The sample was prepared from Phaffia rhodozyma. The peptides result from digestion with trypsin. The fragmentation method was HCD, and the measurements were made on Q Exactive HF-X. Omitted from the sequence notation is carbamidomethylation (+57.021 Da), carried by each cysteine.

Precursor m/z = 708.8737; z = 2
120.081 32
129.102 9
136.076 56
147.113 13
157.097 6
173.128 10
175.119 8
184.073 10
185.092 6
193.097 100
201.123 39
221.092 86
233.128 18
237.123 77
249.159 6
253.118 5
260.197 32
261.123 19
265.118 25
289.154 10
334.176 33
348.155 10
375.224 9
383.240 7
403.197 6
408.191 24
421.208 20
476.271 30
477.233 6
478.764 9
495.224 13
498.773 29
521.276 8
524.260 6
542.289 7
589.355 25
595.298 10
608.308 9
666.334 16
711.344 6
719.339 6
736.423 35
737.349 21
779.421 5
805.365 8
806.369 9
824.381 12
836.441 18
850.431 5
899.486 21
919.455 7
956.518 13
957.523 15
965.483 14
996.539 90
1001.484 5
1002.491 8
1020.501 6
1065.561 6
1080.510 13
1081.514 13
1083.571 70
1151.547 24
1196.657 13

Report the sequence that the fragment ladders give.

The neutral mass is 1415.733 Da for the 2+ precursor at m/z 708.8737.

The y ions, taken from the C-terminus, build up from water plus a proton (19.018):
y1 147.113: +128.095 = K
y2 260.197: +113.084 = L/I
y3 375.224: +115.027 = D
y4 476.271: +101.047 = T
y5 589.355: +113.084 = L/I
y6 736.423: +147.068 = F
y7 899.486: +163.063 = Y
y8 996.539: +97.053 = P
y9 1083.571: +87.032 = S
y10 1196.657: +113.086 = L/I
Mass difference, last y ion to MH+: 220.08 = a gap (could be G + Y, in either order)

With a proton (1.007) as the starting point, the b ladder from the N-terminus reads:
b2 221.092: +220.085 = a gap (could be G + Y, in either order)
b3 334.176: +113.084 = L/I
b4 421.208: +87.032 = S

Result: [220.085]LSPYFLTDLK, incomplete where a mass is shown. L is written for L/I.

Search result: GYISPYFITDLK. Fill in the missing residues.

GY weighs 220.085, for the gap of 220.085.
Whole peptide: calculated 1415.734 Da, measured 1415.733.

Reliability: 0.99
Peak assignments:
mz,ion
120.08,imm(F)
129.10,y1-H2O
136.08,imm(Y)
147.11,y1
157.10,internal SP-CO
173.13,internal IS-CO
185.09,internal SP
193.10,a2
201.12,internal IS
221.09,b2
233.13,internal PY-CO
260.20,y2
261.12,internal PY
334.18,b3
348.16,internal SPY
375.22,y3
403.20,b4-H2O
408.19,internal PYF
421.21,b4
476.27,y4
477.23,internal FITD
495.22,internal SPYF
498.77,y8²⁺
521.28,internal PYFI
542.29,y9²⁺
589.36,y5
736.42,y6
737.35,internal PYFITD
899.49,y7
996.54,y8
1065.56,y9-H2O
1083.57,y9
1196.66,y10